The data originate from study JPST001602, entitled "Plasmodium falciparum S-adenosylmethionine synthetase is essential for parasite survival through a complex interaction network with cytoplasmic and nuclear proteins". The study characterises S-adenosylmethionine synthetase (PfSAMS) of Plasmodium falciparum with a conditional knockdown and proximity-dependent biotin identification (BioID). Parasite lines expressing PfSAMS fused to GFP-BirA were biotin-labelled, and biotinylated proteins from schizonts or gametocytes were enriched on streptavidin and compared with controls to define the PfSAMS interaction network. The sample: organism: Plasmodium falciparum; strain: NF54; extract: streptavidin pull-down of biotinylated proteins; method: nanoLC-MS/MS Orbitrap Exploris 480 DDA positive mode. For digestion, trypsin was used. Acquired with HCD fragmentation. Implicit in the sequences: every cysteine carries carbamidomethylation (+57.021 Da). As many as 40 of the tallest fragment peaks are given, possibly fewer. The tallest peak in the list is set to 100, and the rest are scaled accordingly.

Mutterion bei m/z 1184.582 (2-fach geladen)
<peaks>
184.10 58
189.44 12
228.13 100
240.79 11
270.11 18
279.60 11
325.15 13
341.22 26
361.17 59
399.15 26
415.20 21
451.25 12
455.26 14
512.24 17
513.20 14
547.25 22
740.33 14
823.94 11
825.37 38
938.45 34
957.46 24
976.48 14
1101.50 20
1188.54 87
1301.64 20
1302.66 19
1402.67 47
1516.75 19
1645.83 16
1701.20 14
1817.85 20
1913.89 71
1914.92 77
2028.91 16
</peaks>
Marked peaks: 825.37 (y7) | 938.45 (y8 +L) | 1101.50 (y9 +Y) | 1188.54 (y10 +S) | 1301.64 (y11 +I) | 1402.67 (y12 +T) | 1913.89 (y17) | 957.46 (y17^2) | 228.13 (b2 +IN) | 341.22 (b3 +L) | 455.26 (b4 +N) | 270.11 (PGD internal) | 399.15 (PGDE internal) | 512.24 (PGDEI internal)
Plausible peptides:
1. INLNPGDEITISYLGDDDLYK - 0.90
Formula: C105H162N24O38
Calculated monoisotopic mass: 2367.1482 Da
Intensity explained: 54%
Cleavages seen: 9 of 20
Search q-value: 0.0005
Observed mass: 2367.149 Da
Order taken from the database: I1-N2, P5-I9, G15-K21